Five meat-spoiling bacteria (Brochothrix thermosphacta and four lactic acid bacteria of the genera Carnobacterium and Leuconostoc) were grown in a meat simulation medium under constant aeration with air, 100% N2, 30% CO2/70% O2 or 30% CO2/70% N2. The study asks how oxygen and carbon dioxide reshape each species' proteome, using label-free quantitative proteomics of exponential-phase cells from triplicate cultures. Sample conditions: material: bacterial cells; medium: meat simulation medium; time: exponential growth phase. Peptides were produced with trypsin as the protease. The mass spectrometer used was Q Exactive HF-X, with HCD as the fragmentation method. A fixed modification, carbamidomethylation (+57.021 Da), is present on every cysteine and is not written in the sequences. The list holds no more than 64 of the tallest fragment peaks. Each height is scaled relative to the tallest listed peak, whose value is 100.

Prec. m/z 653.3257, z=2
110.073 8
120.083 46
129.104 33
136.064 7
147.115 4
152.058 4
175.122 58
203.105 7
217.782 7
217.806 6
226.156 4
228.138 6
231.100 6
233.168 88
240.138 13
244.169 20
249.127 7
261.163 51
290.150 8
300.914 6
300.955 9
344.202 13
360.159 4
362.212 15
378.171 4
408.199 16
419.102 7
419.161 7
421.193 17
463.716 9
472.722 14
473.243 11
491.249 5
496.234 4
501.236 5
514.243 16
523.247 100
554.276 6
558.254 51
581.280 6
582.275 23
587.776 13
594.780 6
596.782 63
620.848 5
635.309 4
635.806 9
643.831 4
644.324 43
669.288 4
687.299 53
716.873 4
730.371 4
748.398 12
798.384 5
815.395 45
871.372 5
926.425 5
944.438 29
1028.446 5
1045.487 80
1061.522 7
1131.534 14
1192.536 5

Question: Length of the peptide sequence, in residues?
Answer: Length: 10 residues.

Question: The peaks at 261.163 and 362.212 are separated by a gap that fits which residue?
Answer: With a residue mass of 101.048, threonine (T) matches the gap of 101.049.

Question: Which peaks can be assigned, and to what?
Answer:
H immonium 110.073
F immonium 120.083
y1 175.122
internal TE-28 203.105
internal TE 231.100
a2 233.168
internal FT 249.127
b2 261.163
y2 290.150
b3-18 344.202
internal FTE-18 360.159
b3 362.212
internal FTE 378.171
y6(2+) 408.199
y3 421.193
y7-18(2+) 463.716
y7(2+) 472.722
b4-18 473.243
y8-18(2+) 514.243
y8(2+) 523.247
y4 558.254
y9-18(2+) 587.776
y9(2+) 596.782
precursor-18(2+) 644.324
y5-18 669.288
y5 687.299
b6 748.398
y6 815.395
y7-18 926.425
y7 944.438
y8 1045.487
b9 1131.534

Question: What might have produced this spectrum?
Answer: LFTEKEHMDR
Confidence: confident, 99%

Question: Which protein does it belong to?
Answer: D-alanine aminotransferase (dat, A0A1D2L7U6, Brochothrix thermosphacta), residues 41 to 50.

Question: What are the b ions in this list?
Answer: b2, b3, b6 and b9.

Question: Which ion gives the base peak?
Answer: Ion: y8(2+). m/z: 523.247. Corresponds to the last 8 residues (TEKEHMDR), charge 2+.

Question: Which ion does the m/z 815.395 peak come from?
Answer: The peak at m/z 815.395 is the ion y6, which here means the last 6 residues (KEHMDR), charge 1+.